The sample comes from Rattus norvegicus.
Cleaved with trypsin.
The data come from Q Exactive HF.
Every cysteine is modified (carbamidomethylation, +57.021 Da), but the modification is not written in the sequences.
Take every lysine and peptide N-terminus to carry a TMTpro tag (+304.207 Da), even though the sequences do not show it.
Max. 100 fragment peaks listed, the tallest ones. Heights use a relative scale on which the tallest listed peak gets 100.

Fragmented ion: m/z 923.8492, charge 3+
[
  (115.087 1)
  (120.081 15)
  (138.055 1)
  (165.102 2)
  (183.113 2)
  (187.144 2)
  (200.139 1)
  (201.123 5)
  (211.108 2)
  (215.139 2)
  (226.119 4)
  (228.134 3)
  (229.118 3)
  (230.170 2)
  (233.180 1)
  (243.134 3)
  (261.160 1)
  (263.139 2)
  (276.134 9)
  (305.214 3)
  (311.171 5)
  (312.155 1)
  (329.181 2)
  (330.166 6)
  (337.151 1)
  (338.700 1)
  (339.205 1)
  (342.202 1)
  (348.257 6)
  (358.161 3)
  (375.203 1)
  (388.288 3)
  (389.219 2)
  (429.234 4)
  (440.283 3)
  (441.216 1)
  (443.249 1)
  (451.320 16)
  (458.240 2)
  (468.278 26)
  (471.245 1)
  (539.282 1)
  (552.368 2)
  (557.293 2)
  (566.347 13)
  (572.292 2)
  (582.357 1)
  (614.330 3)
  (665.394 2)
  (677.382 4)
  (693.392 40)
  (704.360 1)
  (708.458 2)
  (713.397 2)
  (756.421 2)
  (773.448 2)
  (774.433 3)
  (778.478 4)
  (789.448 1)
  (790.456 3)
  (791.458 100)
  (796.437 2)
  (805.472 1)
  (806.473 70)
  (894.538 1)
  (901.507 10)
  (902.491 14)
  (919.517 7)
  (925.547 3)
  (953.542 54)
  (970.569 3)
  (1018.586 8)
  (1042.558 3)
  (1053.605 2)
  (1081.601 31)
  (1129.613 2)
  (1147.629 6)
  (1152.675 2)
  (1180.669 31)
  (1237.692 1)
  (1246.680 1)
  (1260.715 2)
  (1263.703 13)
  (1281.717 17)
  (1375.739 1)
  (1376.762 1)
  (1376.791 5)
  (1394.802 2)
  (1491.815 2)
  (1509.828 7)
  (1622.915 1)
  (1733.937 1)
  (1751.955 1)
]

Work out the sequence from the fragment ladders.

The precursor m/z of 923.8492 at charge 3+ translates to a neutral mass of 2768.526 Da.

The y series goes from the C-terminus, and its starting value is water plus a proton (19.018):
y1 451.320: +432.302 = K(+304.21)
y2 566.347: +115.027 = D
y4 791.458: +225.111 = maybe P + Q; order not shown
y5 919.517: +128.059 = Q
y6 1018.586: +99.069 = V
y7 1147.629: +129.043 = E
y8 1260.715: +113.086 = L/I
y9 1375.739: +115.024 = D
Intact peptide (MH+) less the final y ion: 1393.79 = residues not identified by this step

Start at 1.007 (a proton) and follow the b series from the N-terminus:
b1 468.278: +467.271 = Y with the terminal +304.21
b3 693.392: +225.114 = maybe P + Q; order not shown
b4 806.473: +113.081 = L/I
b5 953.542: +147.069 = F
b6 1081.601: +128.059 = Q
b7 1180.669: +99.068 = V
b8 1281.717: +101.048 = T
b9 1394.802: +113.085 = L/I
b10 1509.828: +115.026 = D
b11 1622.915: +113.087 = L/I
b12 1751.955: +129.040 = E

These steps get as far as Y<225.114>LFQVTLDLEVQ<225.111>DK, leaving the gaps open. Each L may be isoleucine.

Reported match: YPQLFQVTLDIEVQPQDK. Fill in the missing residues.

225.114 Da is PQ, whose residues add up to 225.111.
225.111 Da is PQ, whose residues add up to 225.111.
The peptide's calculated mass is 2768.525 Da.

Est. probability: 99%
Peak identities: 120.081 = imm(F), 183.113 = internal VT-H2O, 187.144 = internal TL-CO, 200.139 = internal QV-CO, 201.123 = internal VT, 215.139 = internal TL, 226.119 = internal PQ, 228.134 = internal QV, 229.118 = internal LD, 243.134 = internal IE, 261.160 = internal LF, 276.134 = internal FQ, 305.214 = intact tag, 311.171 = internal QVT-H2O, 312.155 = internal TLD-H2O, 329.181 = internal QVT, 330.166 = internal TLD, 338.700 = y3-H2O^2, 339.205 = internal PQL, 342.202 = internal LDI, 358.161 = internal DIE, 375.203 = internal FQV, 389.219 = internal QLF, 429.234 = internal VTLD, 440.283 = a1, 443.249 = internal TLDI, 451.320 = y1, 468.278 = b1, 471.245 = internal LDIE, 566.347 = y2, 614.330 = internal PQLFQ, 665.394 = a3, 677.382 = y3-NH3, 693.392 = b3, 713.397 = internal PQLFQV, 773.448 = y4-H2O, 774.433 = y4-NH3, 778.478 = a4, 789.448 = b4-NH3, 791.458 = y4, 806.473 = b4, 901.507 = y5-H2O, 902.491 = y5-NH3, 919.517 = y5, 925.547 = a5, 953.542 = b5, 1018.586 = y6, 1053.605 = a6, 1081.601 = b6, 1129.613 = y7-H2O, 1147.629 = y7, 1152.675 = a7, 1180.669 = b7, 1260.715 = y8, 1263.703 = b8-H2O, 1281.717 = b8, 1375.739 = y9, 1376.791 = b9-H2O, 1394.802 = b9, 1491.815 = b10-H2O, 1509.828 = b10, 1622.915 = b11, 1733.937 = b12-H2O, 1751.955 = b12